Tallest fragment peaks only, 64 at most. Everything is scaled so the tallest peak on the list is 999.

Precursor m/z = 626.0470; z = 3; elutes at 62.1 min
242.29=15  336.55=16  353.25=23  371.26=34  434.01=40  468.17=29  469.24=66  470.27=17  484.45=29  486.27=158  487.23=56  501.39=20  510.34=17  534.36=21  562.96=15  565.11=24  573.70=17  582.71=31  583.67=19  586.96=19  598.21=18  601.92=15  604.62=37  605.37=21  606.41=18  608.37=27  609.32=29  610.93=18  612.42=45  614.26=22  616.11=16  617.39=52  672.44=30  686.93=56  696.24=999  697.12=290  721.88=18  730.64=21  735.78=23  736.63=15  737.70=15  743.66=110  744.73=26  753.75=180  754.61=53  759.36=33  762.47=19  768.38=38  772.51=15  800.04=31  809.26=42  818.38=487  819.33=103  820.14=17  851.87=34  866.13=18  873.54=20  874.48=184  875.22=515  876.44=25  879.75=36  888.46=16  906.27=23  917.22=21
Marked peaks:
353.25 → b3-H2O
371.26 → b3
469.24 → b4-NH3
470.27 → b4-NH3 13C
484.45 → y4
486.27 → b4
487.23 → b4 13C
696.24 → y12 2+
753.75 → y13 2+ or y6
818.38 → y14 2+
874.48 → y15 2+
What it could be: {"KLEDPQVAELLRPLVR": "high, 99%"}
Chemical formula: C84H146N24O24; Precursor mass error: +13.3 ppm; Bond coverage: 5 of 15; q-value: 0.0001; Measured neutral mass: 1875.119 Da; Stretches of unproven order: P5-R12, P13-R16

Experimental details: Label-free quantitative proteomics of the free-living diazotroph Azotobacter chroococcum grown under nitrogen-fixing (diazotrophic) and/or phosphorus-mobilizing conditions. Cells were sampled at matched growth and consumption rates to compare proteome changes between conditions. The dataset was later reanalysed to test how statistical methods affect functional enrichment. Recorded for this sample: organism: Azotobacter chroococcum; strain: NCIMB 8003; material: cells. The digestion used trypsin. Fragmentation was carried out by CID, with Orbitrap Fusion as the instrument. Expect fragment mass errors of up to 0.5 m/z.